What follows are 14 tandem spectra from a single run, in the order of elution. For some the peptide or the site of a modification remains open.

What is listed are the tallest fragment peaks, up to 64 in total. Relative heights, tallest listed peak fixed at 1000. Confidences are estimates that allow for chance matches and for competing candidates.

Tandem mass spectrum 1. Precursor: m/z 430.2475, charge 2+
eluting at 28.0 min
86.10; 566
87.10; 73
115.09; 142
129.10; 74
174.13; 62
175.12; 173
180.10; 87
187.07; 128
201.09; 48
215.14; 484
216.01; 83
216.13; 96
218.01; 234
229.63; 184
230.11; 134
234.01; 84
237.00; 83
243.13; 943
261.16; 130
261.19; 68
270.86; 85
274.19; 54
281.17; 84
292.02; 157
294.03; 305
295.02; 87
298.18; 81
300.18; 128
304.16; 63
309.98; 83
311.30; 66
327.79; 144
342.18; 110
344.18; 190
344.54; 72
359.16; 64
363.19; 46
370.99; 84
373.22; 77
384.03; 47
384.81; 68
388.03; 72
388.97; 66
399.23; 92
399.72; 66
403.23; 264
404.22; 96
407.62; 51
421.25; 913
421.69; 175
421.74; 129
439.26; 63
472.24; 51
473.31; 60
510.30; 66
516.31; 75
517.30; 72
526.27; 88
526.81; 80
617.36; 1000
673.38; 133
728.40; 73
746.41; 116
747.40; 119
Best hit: LETIVER [99%]
Observed mass: 858.480 Da
Labelled peaks: immonium L/I at 86.10; y1 at 175.12; a2 at 215.14; b2 at 243.13; y5-H2O++ at 300.18; y2 at 304.16; b3 at 344.18; y3 at 403.23; prec-H2O++ at 421.25; prec-NH3++ at 421.74; b4-H2O at 439.26; y4 at 516.31; y5 at 617.36; y6-H2O at 728.40; y6 at 746.41

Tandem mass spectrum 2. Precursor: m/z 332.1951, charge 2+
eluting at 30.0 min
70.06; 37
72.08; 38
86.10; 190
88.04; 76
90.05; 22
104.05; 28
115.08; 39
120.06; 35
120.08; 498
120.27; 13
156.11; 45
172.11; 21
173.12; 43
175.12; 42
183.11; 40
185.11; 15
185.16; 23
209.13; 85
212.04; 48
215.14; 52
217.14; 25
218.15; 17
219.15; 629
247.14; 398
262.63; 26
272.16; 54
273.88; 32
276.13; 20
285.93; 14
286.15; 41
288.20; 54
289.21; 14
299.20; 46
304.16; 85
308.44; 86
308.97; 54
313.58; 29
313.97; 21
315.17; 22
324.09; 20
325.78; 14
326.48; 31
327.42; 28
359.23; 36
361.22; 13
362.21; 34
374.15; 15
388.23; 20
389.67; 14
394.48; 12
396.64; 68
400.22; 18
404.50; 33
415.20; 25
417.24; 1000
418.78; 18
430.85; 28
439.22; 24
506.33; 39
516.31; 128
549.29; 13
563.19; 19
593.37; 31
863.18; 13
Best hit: no confident match
Observed mass: 662.376 Da

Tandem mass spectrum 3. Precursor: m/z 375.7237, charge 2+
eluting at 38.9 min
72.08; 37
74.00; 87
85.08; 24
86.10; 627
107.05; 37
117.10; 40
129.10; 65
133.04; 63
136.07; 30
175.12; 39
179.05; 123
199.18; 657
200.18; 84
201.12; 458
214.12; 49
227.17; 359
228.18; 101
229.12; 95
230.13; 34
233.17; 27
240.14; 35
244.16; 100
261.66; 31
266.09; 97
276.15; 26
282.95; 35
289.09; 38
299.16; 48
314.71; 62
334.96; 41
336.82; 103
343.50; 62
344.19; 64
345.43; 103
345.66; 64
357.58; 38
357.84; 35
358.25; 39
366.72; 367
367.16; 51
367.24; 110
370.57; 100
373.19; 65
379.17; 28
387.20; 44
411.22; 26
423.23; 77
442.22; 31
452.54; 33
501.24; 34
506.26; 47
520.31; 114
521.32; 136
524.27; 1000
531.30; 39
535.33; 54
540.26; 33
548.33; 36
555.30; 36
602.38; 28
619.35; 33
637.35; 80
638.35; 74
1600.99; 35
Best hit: none found
Observed mass: 749.433 Da

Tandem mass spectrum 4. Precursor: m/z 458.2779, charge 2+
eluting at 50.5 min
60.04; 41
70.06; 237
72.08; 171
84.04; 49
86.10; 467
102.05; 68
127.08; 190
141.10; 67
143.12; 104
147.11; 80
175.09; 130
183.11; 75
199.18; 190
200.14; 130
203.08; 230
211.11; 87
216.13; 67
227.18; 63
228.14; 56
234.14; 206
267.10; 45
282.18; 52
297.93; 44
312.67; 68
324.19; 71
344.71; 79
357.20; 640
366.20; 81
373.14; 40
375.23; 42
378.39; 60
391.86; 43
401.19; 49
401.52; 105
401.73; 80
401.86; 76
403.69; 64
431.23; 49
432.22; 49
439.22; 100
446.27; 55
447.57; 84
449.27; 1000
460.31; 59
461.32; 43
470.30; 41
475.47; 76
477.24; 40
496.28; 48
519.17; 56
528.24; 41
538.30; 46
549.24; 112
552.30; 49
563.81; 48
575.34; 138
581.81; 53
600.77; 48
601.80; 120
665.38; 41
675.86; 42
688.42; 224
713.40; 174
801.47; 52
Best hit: QVLDLISK [65%]
Observed mass: 914.541 Da
Labelled peaks: immonium S at 60.04; immonium V at 72.08; immonium Q-NH3 at 84.04; immonium L/I at 86.10; y1 at 147.11; a2 at 200.14; b2-NH3 at 211.11; y2-H2O at 216.13; b2 at 228.14; y2 at 234.14; b3-NH3 at 324.19; y6++ at 344.71; b4-NH3 at 439.22; prec-H2O++ at 449.27; y4 at 460.31; b5-NH3 at 552.30; y5 at 575.34; b6-NH3 at 665.38; y6 at 688.42

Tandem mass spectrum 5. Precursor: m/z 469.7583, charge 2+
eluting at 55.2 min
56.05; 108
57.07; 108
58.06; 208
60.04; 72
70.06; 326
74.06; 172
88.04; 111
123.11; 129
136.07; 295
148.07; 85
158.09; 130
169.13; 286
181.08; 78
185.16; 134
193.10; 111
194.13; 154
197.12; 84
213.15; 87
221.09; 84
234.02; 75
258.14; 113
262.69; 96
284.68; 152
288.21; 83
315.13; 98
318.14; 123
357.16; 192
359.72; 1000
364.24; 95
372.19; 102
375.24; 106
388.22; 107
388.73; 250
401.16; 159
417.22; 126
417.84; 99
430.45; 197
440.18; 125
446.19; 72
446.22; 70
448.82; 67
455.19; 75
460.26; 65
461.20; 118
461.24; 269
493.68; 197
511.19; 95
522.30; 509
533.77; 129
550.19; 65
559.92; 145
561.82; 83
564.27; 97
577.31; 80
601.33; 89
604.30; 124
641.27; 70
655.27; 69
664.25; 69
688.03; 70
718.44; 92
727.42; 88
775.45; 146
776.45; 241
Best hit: YGPVFSLR [99%]
Observed mass: 937.502 Da
Labelled peaks: immonium S at 60.04; immonium P at 70.06; immonium Y at 136.07; a2 at 193.10; b2 at 221.09; y2 at 288.21; b3 at 318.14; y6++ at 359.72; y3 at 375.24; b4 at 417.22; prec-NH3++ at 461.24; y4 at 522.30; b5 at 564.27; y7 at 775.45

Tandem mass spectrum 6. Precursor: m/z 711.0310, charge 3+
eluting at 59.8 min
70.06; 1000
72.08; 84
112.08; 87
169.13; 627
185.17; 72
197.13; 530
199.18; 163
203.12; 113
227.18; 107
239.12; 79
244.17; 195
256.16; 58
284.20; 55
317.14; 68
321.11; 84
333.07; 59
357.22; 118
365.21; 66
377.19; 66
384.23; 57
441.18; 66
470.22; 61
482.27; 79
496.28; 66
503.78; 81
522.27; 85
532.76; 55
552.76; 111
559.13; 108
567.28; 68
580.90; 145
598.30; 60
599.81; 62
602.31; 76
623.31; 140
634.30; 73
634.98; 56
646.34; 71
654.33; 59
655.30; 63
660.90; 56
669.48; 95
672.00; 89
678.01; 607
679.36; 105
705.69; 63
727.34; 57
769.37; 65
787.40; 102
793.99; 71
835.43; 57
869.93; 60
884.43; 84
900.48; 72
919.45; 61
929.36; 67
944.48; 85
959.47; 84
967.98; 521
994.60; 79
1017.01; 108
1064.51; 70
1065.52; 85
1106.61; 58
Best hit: VPPAVNQVEC[Carbamidomethyl]HLTWQQPK [90%]
Observed mass: 2130.071 Da
Labelled peaks: immonium P at 70.06; immonium V at 72.08; a2 at 169.13; b2 at 197.13; y2 at 244.17; y10-NH3++ at 655.30; y17+++ at 678.01; y6 at 787.40; y7 at 900.48; y15++ at 919.45; b16++ at 944.48; y16-NH3++ at 959.47; y16++ at 967.98

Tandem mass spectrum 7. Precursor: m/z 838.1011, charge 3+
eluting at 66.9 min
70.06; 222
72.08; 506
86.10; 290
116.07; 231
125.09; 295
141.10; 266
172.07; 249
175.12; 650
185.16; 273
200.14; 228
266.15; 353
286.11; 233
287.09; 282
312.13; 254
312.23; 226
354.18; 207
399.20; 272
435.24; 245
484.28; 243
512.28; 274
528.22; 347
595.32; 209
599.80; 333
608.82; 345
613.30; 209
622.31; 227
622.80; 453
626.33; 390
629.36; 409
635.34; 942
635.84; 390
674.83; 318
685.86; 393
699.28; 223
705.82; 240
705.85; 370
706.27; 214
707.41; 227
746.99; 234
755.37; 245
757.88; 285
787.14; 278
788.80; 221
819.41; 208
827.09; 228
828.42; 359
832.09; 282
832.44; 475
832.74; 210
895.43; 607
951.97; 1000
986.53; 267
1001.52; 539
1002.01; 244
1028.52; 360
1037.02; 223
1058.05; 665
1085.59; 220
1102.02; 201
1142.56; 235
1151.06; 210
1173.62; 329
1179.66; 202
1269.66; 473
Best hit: VIVSSHNYQNTPSVEDLGNLVAR [90%]
Observed mass: 2511.281 Da
Labelled peaks: immonium P at 70.06; immonium V at 72.08; immonium L/I at 86.10; y1 at 175.12; a2 at 185.16; int. SSH at 312.13; b3 at 312.23; b11-H2O++ at 613.30; b11++ at 622.31; y12-H2O++ at 626.33; y6 at 629.36; y12++ at 635.34; y13++ at 685.86; b14-NH3++ at 755.37; b15-H2O++ at 819.41; b15++ at 828.42; prec-H2O+++ at 832.09; y9 at 986.53; b9 at 1028.52; y10 at 1085.59; b10 at 1142.56; y12 at 1269.66

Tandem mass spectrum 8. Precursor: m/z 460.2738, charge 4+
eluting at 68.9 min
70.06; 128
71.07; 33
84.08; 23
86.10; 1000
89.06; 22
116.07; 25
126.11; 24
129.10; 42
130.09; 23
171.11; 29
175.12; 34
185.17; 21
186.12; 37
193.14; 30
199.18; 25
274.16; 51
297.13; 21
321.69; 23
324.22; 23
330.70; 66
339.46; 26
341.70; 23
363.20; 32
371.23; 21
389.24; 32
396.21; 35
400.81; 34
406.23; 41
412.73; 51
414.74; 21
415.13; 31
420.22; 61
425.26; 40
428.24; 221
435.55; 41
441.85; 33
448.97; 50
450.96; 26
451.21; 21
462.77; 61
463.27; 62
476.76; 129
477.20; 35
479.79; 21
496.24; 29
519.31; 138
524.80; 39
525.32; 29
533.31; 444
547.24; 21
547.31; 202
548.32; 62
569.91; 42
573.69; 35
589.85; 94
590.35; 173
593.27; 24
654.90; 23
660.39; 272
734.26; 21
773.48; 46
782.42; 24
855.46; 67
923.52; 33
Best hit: RKAEQELPLILSAELK [90%]
Observed mass: 1837.066 Da
Labelled peaks: immonium P at 70.06; immonium L/I at 86.10; y1-H2O at 129.10; y1-NH3 at 130.09; y3-H2O++ at 186.12; y5++ at 274.16; y6-H2O++ at 321.69; y6++ at 330.70; y3-H2O at 371.23; b7++ at 428.24; b8++ at 476.76; b9++ at 533.31; y5 at 547.31; b10++ at 589.85; y6 at 660.39; y7 at 773.48; b7 at 855.46

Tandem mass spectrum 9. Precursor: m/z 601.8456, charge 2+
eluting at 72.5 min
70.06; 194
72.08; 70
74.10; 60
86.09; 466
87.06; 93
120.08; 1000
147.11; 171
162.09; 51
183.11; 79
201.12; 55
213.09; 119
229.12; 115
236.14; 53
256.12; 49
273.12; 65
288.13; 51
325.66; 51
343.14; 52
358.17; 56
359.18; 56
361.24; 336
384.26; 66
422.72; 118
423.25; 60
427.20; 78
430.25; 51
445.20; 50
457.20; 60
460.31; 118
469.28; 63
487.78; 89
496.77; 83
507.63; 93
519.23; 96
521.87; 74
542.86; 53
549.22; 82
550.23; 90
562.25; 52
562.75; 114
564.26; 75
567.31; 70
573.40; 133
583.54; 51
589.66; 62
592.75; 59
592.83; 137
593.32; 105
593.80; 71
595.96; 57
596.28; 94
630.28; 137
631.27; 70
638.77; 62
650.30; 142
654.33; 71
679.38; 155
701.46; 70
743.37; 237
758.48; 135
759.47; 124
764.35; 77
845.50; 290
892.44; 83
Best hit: [Gln->pyro-Glu]-QVFSGQIVTLK [99%]
Observed mass: 1201.677 Da
Labelled peaks: immonium V at 72.08; immonium L/I at 86.09; immonium F at 120.08; y1 at 147.11; a2 at 183.11; int. VT at 201.12; int. SGQ at 273.12; b3 at 358.17; y3 at 361.24; y8++ at 423.25; b4-H2O at 427.20; b4 at 445.20; y4 at 460.31; y9-H2O++ at 487.78; y5 at 573.40; prec-H2O++ at 592.83; prec-NH3++ at 593.32; b6 at 630.28; y6 at 701.46; b7 at 743.37; y7 at 758.48; y8 at 845.50

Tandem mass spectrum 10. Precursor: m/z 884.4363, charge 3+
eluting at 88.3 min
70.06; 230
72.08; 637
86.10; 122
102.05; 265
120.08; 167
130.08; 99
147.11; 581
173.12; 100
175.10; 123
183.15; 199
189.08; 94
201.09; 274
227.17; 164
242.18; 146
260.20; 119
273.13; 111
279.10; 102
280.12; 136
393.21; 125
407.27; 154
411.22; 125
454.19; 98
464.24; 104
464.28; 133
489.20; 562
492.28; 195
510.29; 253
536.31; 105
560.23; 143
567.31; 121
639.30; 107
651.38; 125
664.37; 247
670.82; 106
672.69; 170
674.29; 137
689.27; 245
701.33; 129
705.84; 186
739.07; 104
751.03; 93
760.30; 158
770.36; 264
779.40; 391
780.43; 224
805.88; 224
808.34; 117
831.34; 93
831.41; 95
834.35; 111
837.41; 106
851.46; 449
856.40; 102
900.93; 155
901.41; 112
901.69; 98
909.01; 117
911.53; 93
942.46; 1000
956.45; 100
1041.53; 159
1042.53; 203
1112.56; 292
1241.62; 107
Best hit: none found
Observed mass: 2650.287 Da

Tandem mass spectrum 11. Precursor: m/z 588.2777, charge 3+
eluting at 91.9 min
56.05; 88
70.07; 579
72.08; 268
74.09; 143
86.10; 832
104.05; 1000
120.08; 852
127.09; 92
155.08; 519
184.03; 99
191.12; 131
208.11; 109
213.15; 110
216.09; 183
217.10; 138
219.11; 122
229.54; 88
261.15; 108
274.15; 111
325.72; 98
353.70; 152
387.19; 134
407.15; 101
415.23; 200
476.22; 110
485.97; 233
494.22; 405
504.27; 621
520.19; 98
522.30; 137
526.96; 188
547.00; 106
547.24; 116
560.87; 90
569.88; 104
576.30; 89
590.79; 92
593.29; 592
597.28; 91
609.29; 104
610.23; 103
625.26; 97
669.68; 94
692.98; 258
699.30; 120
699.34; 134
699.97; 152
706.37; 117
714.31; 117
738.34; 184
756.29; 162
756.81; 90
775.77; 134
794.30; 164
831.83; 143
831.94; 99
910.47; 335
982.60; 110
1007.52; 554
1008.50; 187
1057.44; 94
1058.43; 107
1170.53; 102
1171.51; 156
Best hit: FAGSFDMPGFLVSEMK [90%]
Observed mass: 1761.811 Da
Labelled peaks: immonium P at 70.07; immonium V at 72.08; immonium L/I at 86.10; immonium M at 104.05; immonium F at 120.08; int. PG at 155.08; a2 at 191.12; b2 at 219.11; y6++ at 353.70; y4-H2O at 476.22; y4 at 494.22; y9++ at 504.27; y5 at 593.29; b6 at 625.26; y6 at 706.37; b7 at 756.29; y8 at 910.47; y9 at 1007.52; b10 at 1057.44; b11 at 1170.53

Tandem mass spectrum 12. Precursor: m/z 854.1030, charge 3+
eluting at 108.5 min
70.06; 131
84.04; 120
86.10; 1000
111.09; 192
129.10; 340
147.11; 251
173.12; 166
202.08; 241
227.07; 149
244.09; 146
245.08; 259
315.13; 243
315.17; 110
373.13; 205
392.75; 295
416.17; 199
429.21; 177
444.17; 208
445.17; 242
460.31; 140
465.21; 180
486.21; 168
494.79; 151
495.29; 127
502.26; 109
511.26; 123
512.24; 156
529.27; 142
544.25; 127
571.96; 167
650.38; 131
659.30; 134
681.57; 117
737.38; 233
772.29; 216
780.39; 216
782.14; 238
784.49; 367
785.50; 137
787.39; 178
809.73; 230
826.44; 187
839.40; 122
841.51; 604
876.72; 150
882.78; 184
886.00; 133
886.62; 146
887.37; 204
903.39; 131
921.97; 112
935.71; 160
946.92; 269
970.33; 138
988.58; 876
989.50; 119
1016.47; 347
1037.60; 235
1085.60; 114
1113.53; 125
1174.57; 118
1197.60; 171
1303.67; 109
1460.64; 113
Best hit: no reliable match
Observed mass: 2559.287 Da

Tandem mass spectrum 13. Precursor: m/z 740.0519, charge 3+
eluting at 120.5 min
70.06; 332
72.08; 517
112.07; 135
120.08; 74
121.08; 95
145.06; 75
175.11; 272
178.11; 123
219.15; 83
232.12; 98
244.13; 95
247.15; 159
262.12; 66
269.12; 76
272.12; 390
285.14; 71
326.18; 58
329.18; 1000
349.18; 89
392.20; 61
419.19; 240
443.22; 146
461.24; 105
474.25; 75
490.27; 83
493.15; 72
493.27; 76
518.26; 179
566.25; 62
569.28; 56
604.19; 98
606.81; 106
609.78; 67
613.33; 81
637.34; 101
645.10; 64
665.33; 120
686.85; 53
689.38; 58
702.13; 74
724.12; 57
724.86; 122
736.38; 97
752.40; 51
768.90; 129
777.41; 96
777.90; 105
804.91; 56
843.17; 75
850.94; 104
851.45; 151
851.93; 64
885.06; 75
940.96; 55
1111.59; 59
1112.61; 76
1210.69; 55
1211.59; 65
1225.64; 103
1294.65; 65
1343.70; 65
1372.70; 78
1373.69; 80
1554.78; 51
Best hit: no confident match
Observed mass: 2217.134 Da

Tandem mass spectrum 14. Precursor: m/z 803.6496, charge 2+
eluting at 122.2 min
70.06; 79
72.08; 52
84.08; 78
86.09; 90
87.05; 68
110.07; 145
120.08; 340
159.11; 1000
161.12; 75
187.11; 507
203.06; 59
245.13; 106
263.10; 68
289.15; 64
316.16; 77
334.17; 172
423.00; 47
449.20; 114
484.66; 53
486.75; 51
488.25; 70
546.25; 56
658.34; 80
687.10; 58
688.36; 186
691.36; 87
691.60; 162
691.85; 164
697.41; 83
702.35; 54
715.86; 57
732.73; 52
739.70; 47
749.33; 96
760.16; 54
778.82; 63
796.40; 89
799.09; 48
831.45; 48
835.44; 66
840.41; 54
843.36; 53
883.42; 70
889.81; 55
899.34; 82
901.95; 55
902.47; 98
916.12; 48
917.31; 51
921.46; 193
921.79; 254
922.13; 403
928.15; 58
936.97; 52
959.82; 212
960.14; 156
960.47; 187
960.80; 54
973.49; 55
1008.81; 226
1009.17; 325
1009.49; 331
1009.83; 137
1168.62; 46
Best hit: no reliable match
Observed mass: 1605.285 Da

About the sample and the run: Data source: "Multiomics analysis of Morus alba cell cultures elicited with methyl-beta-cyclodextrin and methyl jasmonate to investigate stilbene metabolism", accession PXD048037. This sample is of Morus alba origin. Sample conditions: material: suspension culture cells; extract: total protein, phenol extraction, tryptic digest; time: 48 h. The protease here was trypsin. Instrument and fragmentation method: 6550 iFunnel Q-TOF LC/MS, CID.